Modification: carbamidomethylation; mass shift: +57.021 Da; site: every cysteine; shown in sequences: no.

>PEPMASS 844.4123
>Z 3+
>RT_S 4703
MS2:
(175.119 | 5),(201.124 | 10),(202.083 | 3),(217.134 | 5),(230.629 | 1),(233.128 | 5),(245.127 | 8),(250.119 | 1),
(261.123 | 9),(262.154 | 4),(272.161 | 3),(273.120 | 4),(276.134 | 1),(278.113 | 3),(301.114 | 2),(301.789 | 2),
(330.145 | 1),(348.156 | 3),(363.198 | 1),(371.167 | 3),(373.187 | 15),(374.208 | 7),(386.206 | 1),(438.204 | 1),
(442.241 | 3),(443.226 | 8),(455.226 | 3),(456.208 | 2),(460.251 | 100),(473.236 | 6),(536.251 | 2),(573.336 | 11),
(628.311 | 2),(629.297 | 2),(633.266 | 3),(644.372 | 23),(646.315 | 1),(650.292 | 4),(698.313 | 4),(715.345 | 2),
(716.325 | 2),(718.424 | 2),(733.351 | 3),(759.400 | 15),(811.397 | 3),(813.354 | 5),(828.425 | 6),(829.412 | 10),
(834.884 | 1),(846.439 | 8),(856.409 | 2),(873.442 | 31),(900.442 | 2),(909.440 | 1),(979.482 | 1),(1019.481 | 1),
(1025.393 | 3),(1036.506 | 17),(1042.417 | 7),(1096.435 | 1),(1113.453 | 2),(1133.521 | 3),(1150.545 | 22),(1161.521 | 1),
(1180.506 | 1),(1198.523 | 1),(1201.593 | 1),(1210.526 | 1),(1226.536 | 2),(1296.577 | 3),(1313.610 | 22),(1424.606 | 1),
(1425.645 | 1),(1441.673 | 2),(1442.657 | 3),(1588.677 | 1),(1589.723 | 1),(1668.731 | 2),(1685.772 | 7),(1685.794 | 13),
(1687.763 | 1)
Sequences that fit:
1. SIANSPYLPFQYNYNDAIPTSR (prob. 99%)
Mods: none
Chemical formula: C115H167N29O36
Precursor mass error: +0.9 ppm
Backbone bonds with an ion: 18 of 21
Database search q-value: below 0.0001
Species: Sordaria macrospora
Stretches of unproven order: S1-I2, P6-Y7, P9-F10
Peak identities: 175.12 [y1], 201.12 [b2], 202.08 [internal NS], 230.63 [y4(2+)], 233.13 [internal PY-28], 245.13 [y2-17], 250.12 [internal YN-28], 261.12 [internal PY], 262.15 [y2], 272.16 [b3], 273.12 [internal ANS], 276.13 [internal FQ], 278.11 [internal YN], 301.11 [internal NDA], 330.15 [internal SPY-18], 348.16 [internal SPY], 363.20 [y3], 373.19 [internal PFQ], 374.21 [internal PYL], 386.21 [b4], 442.24 [y4-18], 443.23 [y4-17], 455.23 [b5-18], 456.21 [b5-17], 460.25 [y4], 473.24 [b5], 536.25 [internal PFQY], 573.34 [y5], 644.37 [y6], 650.29 [internal PFQYN], 715.35 [b7-18], 716.33 [b7-17], 733.35 [b7], 759.40 [y7], 813.35 [internal PFQYNY], 828.43 [b8-18], 829.41 [b8-17], 834.88 [y14-17(2+)], 846.44 [b8], 856.41 [y8-17], 873.44 [y8], 1019.48 [y9-17], 1036.51 [y9], 1133.52 [y10-17], 1150.55 [y10], 1201.59 [b11-17], 1296.58 [y11-17], 1313.61 [y11], 1441.67 [y12], 1685.79 [y14]

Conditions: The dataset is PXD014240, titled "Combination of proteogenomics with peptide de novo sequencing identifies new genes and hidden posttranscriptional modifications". The specimen is from Sordaria macrospora. The protein sample was treated with trypsin for digestion.